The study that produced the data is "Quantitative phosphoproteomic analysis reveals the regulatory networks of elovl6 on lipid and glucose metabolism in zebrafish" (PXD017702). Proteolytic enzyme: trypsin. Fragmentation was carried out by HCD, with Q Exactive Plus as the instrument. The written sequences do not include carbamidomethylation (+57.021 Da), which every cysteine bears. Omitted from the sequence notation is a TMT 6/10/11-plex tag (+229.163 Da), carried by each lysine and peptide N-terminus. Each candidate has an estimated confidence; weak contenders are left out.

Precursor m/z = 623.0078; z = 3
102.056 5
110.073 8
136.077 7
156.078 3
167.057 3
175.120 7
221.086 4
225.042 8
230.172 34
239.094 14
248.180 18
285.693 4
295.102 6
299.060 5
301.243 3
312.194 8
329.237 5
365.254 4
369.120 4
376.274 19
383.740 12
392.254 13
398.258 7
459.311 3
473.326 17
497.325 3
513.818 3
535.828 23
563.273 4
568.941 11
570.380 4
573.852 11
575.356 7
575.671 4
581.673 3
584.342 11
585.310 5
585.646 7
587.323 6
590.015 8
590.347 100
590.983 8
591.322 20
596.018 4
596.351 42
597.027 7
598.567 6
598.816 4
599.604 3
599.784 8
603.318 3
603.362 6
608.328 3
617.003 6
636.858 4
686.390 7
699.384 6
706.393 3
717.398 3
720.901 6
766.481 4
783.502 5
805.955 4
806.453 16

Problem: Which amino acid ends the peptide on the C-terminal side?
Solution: Lysine, K.

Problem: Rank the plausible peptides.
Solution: VS(+79.97)VSDSVTPPGRK
P(correct): 98%
Close rivals: none

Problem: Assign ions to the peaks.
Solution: cleaved tag at 230.172; a1 at 301.243; b1 at 329.237; y1 at 376.274; y5-NH3^2 at 383.740; y5^2 at 392.254; b2-H3PO4 at 398.258; b3-H3PO4 at 497.325; y8^2 at 535.828; prec-H3PO4^3 at 590.347; prec-H2O^3 at 617.003; y10^2 at 636.858; y11^2 at 686.390; b5-H3PO4 at 699.384; y12-H3PO4^2 at 720.901; y5-NH3 at 766.481; y5 at 783.502

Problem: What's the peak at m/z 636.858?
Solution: You are looking at y10^2 at m/z 636.858, which corresponds to the last 10 residues (SDSVTPPGRK), charge 2+.

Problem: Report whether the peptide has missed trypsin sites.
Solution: 1 missed: after R12.

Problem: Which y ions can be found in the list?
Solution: y1, y5, y8, y10 and y11.